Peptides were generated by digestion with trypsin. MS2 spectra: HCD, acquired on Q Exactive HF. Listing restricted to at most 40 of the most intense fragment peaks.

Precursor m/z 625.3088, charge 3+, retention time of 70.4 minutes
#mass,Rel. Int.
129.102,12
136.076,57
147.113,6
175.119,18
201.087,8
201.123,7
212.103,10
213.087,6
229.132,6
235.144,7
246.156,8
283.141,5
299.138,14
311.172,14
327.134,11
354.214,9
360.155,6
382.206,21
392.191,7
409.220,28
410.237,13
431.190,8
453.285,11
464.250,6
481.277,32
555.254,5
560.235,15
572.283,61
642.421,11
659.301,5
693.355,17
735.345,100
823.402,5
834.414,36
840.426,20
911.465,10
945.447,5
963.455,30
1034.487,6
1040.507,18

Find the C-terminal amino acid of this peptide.
Arginine [R].

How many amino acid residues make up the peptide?
A total of 16 residues.

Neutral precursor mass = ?
1872.905 Da, calculated as (m/z − 1.00728) × 3.

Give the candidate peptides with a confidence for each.
APNVVPDFAEVYYYAR, 99%

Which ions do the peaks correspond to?
ion	m/z
y5	735.35
y4	572.28
Imm-Y	136.08
y6	834.41
b5	481.28
y7	963.46
y3	409.22
b4	382.21
b8	840.43
y1	175.12
b10	1040.51
b7	693.36
int(PDFAE)	560.24
int(PNV)	311.17
int(YY-28)	299.14
int(PNVV)	410.24
a5	453.29
int(YY)	327.13
b9	911.47
int(PN)	212.10
a4	354.21
int(AE)	201.09
y2	246.16
int(PDFA)	431.19
y3-17	392.19
y2-17	229.13
int(PDF)	360.16
y8	1034.49
b5-17	464.25
int(PD)	213.09
int(PDFAEV)	659.30
b8-17	823.40
y7-18	945.45
b3	283.14
y4-17	555.25

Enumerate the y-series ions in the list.
y1, y2, y3, y4, y5, y6, y7 and y8.